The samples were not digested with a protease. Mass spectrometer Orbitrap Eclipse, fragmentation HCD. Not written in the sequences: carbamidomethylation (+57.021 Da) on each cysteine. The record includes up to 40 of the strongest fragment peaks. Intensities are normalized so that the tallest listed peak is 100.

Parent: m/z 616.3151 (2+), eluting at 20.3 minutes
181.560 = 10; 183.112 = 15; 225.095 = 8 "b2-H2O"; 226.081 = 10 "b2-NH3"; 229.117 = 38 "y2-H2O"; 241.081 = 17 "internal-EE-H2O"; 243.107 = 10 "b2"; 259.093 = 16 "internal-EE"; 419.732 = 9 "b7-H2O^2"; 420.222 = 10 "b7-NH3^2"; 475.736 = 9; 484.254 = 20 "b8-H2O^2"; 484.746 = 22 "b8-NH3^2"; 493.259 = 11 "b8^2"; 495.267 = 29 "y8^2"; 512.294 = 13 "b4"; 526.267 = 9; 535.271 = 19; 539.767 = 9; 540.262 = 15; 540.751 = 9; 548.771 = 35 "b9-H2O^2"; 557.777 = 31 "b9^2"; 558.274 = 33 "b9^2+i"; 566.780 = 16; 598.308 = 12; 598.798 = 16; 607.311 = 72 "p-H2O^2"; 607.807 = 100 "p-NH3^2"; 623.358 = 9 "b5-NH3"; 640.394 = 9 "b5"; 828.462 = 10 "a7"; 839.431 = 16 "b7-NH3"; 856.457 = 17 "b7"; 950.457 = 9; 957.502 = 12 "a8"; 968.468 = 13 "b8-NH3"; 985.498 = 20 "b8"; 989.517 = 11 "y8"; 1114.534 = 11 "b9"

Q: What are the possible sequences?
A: QNLRKSEEEV - 99%

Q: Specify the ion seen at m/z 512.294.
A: mz=512.294; ion=b4; description=the first 4 residues (QNLR), charge 1+

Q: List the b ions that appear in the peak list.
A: b2, b4, b5, b7, b8 and b9.